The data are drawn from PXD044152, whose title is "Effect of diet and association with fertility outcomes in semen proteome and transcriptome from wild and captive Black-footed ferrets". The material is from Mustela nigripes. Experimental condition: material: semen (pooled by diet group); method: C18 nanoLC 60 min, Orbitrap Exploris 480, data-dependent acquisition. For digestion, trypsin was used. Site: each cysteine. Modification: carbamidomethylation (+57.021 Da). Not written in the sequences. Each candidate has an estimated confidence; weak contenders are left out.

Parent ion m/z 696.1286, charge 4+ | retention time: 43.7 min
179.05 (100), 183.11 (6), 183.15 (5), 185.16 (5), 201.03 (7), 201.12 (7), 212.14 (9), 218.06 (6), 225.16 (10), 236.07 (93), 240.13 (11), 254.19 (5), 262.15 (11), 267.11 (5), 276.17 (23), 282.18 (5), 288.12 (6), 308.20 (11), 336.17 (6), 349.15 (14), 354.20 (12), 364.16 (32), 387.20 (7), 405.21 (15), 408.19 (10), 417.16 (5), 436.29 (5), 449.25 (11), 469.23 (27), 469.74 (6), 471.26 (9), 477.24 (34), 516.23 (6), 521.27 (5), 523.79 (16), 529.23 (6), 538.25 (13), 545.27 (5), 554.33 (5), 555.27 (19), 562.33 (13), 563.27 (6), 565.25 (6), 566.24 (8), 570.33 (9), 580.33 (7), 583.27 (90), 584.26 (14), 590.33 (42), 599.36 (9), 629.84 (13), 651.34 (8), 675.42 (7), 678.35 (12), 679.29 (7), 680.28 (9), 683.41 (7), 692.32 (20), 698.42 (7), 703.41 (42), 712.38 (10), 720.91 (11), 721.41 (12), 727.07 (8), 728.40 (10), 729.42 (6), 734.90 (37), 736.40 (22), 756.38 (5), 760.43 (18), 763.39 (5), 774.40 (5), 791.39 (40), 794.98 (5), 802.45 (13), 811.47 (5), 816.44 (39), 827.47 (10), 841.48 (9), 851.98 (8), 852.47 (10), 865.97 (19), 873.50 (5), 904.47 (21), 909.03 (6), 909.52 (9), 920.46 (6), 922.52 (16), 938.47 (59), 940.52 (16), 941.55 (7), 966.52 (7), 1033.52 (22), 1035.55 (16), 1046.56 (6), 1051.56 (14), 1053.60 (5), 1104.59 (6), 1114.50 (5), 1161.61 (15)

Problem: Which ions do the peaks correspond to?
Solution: 179.05 -> y1+ | 236.07 -> y2+ | 349.15 -> y3+ | 712.38 -> y6+ | 938.47 -> y8+ | 469.74 -> y8++ | 1051.56 -> y9+ | 276.17 -> b2+ | 405.21 -> b3+ | 692.32 -> b6+ | 791.39 -> b7+ | 904.47 -> b8+ | 1033.52 -> b9+ | 1161.61 -> b10+ | 629.84 -> b11++ | 734.90 -> b13++ | 816.44 -> b14++ | 865.97 -> b15++ | 922.52 -> b16++ | 1035.55 -> b18++ | 736.40 -> b19+++ | 218.06 -> y2-H2O+ | 920.46 -> y8-H2O+ | 387.20 -> b3-H2O+ | 545.27 -> b5-H2O+ | 763.39 -> a7+ | 267.11 -> int EH | 288.12 -> int ESA | 308.20 -> int PPI | 364.16 -> int PEH | 417.16 -> int ESAE | 436.29 -> int KPPI | 471.26 -> int PPIY | 477.24 -> int LPEH | 570.33 -> int PPIYV | 590.33 -> int PEHIL | 703.41 -> int PEHILL

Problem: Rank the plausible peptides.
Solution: {"FKESAEVIEKPPIYVLPEHILLGC": "99%"}

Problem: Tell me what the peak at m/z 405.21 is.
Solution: That peak, m/z 405.21, is b3+: the first 3 residues (FKE), charge 1+.

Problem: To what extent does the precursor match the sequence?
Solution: Against the calculated m/z of 696.1278, the error is +1.1 ppm.

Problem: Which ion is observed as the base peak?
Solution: m/z 179.05 represents y1+, namely the last residue (C), charge 1+.